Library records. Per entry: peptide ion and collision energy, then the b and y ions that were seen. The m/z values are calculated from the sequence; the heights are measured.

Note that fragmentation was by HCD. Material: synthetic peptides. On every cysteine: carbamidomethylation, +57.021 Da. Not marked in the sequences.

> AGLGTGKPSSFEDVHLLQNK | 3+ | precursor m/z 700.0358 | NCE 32
129.066   16% = b2
147.113   74% = y1
242.150   82% = b3
261.156   60% = y2
299.171   22% = b4
376.724   69% = y6^2
389.214   10% = y3
400.219   21% = b5
426.259   39% = y7^2
483.772   20% = y8^2
502.298   56% = y4
585.336   24% = b7
615.382   50% = y5
624.299   10% = b13^2
742.362   39% = b15^2
752.441   47% = y6
757.386   100% = y13^2
798.904   15% = b16^2
821.433   21% = y14^2
849.944   13% = y15^2
855.446   18% = b17^2
856.452   15% = b10
900.468   18% = y16^2
928.979   26% = y17^2
1095.579   13% = y9
1247.590   25% = b13
1346.659   18% = b14
1513.765   18% = y13

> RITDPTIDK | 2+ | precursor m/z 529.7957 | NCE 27
147.113   23% = y1
262.140   35% = y2
342.687   2% = b6^2
375.224   7% = y3
486.267   100% = b4
573.324   71% = y5
684.367   21% = b6
797.452   32% = b7
912.479   32% = b8

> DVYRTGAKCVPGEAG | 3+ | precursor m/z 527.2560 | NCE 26
147.076   37% = y2
215.103   9% = b2
276.119   1% = y3
333.140   1% = y4
346.672   1% = b6^2
378.166   1% = b3
430.193   11% = y5
526.253   4% = b9^2
534.267   6% = b4
575.787   30% = b10^2
624.314   2% = b11^2
635.315   2% = b5
652.824   27% = b12^2
683.333   14% = y13^2
692.336   2% = b6
717.346   100% = b13^2
752.864   4% = b14^2
763.373   6% = b7
891.468   2% = b8
1150.567   2% = b10

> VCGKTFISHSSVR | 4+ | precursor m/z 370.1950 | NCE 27
175.119   35% = y1
260.106   4% = b2
274.187   5% = y2
293.159   25% = y5^2
336.675   22% = y6^2
361.219   22% = y3
393.217   20% = y7^2
406.891   8% = y11^3
448.251   62% = y4
460.235   100% = y12^3
466.751   16% = y8^2
517.275   20% = y9^2
546.270   3% = b5
581.322   6% = y10^2
585.310   23% = y5
609.833   5% = y11^2
672.342   42% = y6
785.426   9% = y7

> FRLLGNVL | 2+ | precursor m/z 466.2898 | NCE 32
132.102   21% = y1
231.170   9% = y2
304.177   5% = b2
400.742   2% = b7^2
417.261   4% = b3
530.345   10% = b4
587.366   14% = b5
701.409   100% = b6
800.478   17% = b7

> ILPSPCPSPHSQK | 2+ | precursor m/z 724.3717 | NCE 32
227.175   7% = b2
470.719   7% = y8^2
519.245   100% = y9^2
562.761   18% = y10^2
596.315   6% = y5
611.288   45% = y11^2
667.830   8% = y12^2
780.400   67% = y7
940.431   6% = y8
1037.483   47% = y9
1124.515   6% = y10
1221.568   42% = y11

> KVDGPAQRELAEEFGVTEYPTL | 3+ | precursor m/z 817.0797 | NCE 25
132.102   4% = y1
233.150   16% = y2
330.202   86% = y3
343.198   5% = b3
491.259   1% = b9^2
493.266   10% = y4
583.320   1% = b11^2
647.841   2% = b12^2
712.362   4% = b13^2
723.356   1% = y6
785.897   6% = b14^2
814.407   11% = b15^2
863.942   26% = b16^2
914.465   13% = b17^2
978.987   53% = b18^2
1060.518   100% = b19^2
1159.569   4% = b21^2
1161.068   7% = y21^2

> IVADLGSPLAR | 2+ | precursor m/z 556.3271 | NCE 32
175.119   5% = y1
213.160   35% = b2
246.156   1% = y2
284.197   4% = b3
357.219   1% = y7^2
399.224   11% = b4
456.293   12% = y4
499.785   1% = y10^2
512.308   1% = b5
543.325   9% = y5
569.329   1% = b6
600.346   54% = y6
713.430   31% = y7
828.457   27% = y8
899.495   100% = y9
998.563   8% = y10

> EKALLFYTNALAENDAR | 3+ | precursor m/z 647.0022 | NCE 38
175.119   22% = y1
246.156   75% = y2
258.145   6% = b2
329.182   5% = b3
361.183   5% = y3
442.266   4% = b4
475.226   24% = y4
555.350   2% = b5
604.269   35% = y5
675.306   100% = y6
702.419   8% = b6
788.390   39% = y7
859.427   15% = y8
865.482   5% = b7
973.470   10% = y9
1074.517   7% = y10
1080.572   2% = b9
1151.609   4% = b10

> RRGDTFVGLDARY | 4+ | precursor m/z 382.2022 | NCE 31
157.108   1% = b2^2
182.081   6% = y1
185.619   1% = b3^2
243.133   36% = b4^2
262.627   1% = y4^2
278.152   1% = b7^3
293.656   27% = b5^2
313.210   1% = b2
319.169   1% = y5^2
338.182   6% = y2
367.191   58% = b6^2
409.219   50% = y3
416.725   18% = b7^2
445.236   100% = b8^2
485.258   3% = b4
501.778   3% = b9^2
524.246   65% = y4
559.291   2% = b10^2
586.306   1% = b5
637.330   5% = y5
694.352   13% = y6
733.374   4% = b6
889.464   1% = b8